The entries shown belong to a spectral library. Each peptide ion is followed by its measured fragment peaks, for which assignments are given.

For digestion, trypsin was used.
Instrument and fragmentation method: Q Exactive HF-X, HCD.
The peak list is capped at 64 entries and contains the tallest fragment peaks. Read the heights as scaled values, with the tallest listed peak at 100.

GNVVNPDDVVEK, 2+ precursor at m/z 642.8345
    127.052  7
    129.104  12 y1-H2O
    130.088  4 y1-NH3
    147.115  11 y1
    155.047  11 b2-NH3
    169.099  4
    171.152  7 int. VV-CO
    172.074  100 b2
    175.121  16
    199.147  6 int. VV
    214.121  8 int. NV
    226.121  14
    242.153  4
    243.149  22 a3
    244.171  4
    258.148  5 y2-H2O
    267.120  6
    271.144  96 b3
    276.159  6 y2
    284.146  9
    286.147  4
    302.102  5
    307.147  4
    313.191  6 int. NVV
    323.139  4
    325.191  17
    328.118  5 int. PDD
    340.166  6
    342.218  6 a4
    353.186  6 b4-NH3
    355.239  9
    368.161  4
    370.213  13 b4
    375.228  11 y3
    382.211  5
    385.187  7
    397.232  8
    399.239  11
    401.212  6 y7^2
    422.209  7
    427.179  6
    439.237  6
    467.230  6 b5-NH3
    474.299  8 y4
    526.260  7 int. PDDVV
    541.231  10
    589.325  8 y5
    612.305  4
    625.424  6
    640.301  9
    655.299  4 int. PDDVVE
    673.399  10
    674.400  11
    704.355  6 y6
    744.437  4
    745.439  7
    769.340  5
    801.409  82 y7
    857.527  4
    858.528  7
    897.441  4 y8-H2O
    898.428  7 y8-NH3
    915.454  69 y8
    1014.524  40 y9
Estimated confidence: 99%

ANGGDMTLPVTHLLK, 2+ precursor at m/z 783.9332
    120.083  9
    129.104  14 y1-H2O
    130.088  10 y1-NH3
    136.078  23
    147.115  29 y1
    157.136  66
    169.063  7 b2-NH3
    171.115  9
    185.131  46
    186.090  17 b2
    189.090  8
    202.085  19
    215.142  14
    217.084  13
    231.100  12
    235.111  14
    249.163  17
    258.148  9
    260.201  9 y2
    263.106  10
    276.159  12
    277.158  10
    286.180  11
    294.152  9
    330.170  8
    344.125  7 int. NGGD
    380.127  7
    389.244  23
    398.135  12 b5-NH3
    415.164  15 b5
    433.179  11
    494.273  9
    510.347  10 y4
    548.329  15 int. PVTHL
    552.311  25
    585.314  7
    611.396  13 y5
    661.416  15 int. PVTHLL
    665.403  18
    674.393  51
    691.388  7 y13^2
    725.301  7
    764.467  12
    773.461  16
    774.917  8
    807.519  100 y7
    893.512  16
    901.526  14
    920.604  27 y8
    963.525  8
    994.562  11
    1002.572  27
    1021.656  33 y9
    1051.581  19
    1115.660  7
    1119.551  7
    1152.697  14 y10
    1165.630  7
    1166.614  15
    1281.643  14
    1282.625  9
    1291.606  9
    1381.737  13
    1382.705  18
Estimated confidence: 99%

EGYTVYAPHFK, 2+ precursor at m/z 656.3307
    101.073  21
    102.057  9 a1
    110.073  10 imm H
    120.083  13 imm F
    129.104  24 y1-H2O
    130.088  12 y1-NH3
    136.078  100 imm Y
    143.120  21
    147.115  27 y1
    169.063  10 b2-H2O
    171.115  13
    173.131  14 int. TV-CO
    183.115  9 int. TV-H2O
    187.074  19 b2
    199.183  27
    200.142  15
    201.126  90 int. TV
    204.137  9
    227.178  12
    229.121  43
    235.122  23 int. PH
    237.126  10 int. YT-CO
    244.096  12
    265.122  10 int. YT
    276.159  9
    279.086  13
    285.164  19
    294.185  17 y2
    302.102  14
    304.133  19
    319.203  11
    332.128  10 b3-H2O
    350.139  10 b3
    410.129  13
    415.167  39
    431.247  17 y3
    433.177  37 b4-H2O
    451.187  10 b4
    486.309  13
    504.253  9
    514.235  11
    519.326  11
    528.298  76 y4
    532.247  11 b5-H2O
    533.271  22
    542.279  18
    557.299  8
    585.294  10
    599.338  28 y5
    616.294  9
    628.337  8
    682.389  12
    752.365  11
    762.406  84 y6
    771.441  14
    840.456  17
    861.473  32 y7
    907.498  13
    915.433  26
    955.487  29
    962.523  33 y8
    1006.571  13
    1066.522  10
    1083.543  9
Estimated confidence: 99%

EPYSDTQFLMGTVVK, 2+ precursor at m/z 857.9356
    104.055  6 imm M
    129.104  19 y1-H2O
    130.088  18 y1-NH3
    136.078  100 imm Y
    147.115  40 y1
    181.100  12
    199.111  13 a2
    199.183  5
    209.095  16 b2-H2O
    223.111  18 int. YS-CO
    226.122  4
    227.106  6 b2
    233.095  4 int. YS-H2O
    233.131  5
    246.184  18 y2
    251.106  10 int. YS
    262.144  20
    270.196  6
    300.937  5
    333.181  15
    344.164  11
    345.253  10 y3
    348.123  7 int. YSD-H2O
    366.135  8 int. YSD
    372.159  7 b3-H2O
    414.168  4
    441.179  5
    446.305  5 y4
    459.193  8 b4-H2O
    464.224  15
    469.759  4
    503.326  31 y5
    526.301  7
    556.208  6
    561.818  9
    574.220  8 b5-H2O
    593.268  6
    626.343  5
    634.367  29 y6
    657.257  7
    664.305  6
    675.271  19 b6-H2O
    738.427  5
    747.454  23 y7
    785.308  5
    793.911  5
    848.944  5
    849.439  10
    894.524  33 y8
    938.507  13
    950.396  13 b8-H2O
    961.520  8
    1005.558  6 y9-NH3
    1022.583  15 y9
    1051.592  7
    1122.637  8
    1123.634  22 y10
    1238.660  15 y11
    1251.671  16
    1325.695  17 y12
    1382.717  5
    1453.756  7
    1488.757  6 y13
    1568.783  8 y14-NH3
Estimated confidence: 99%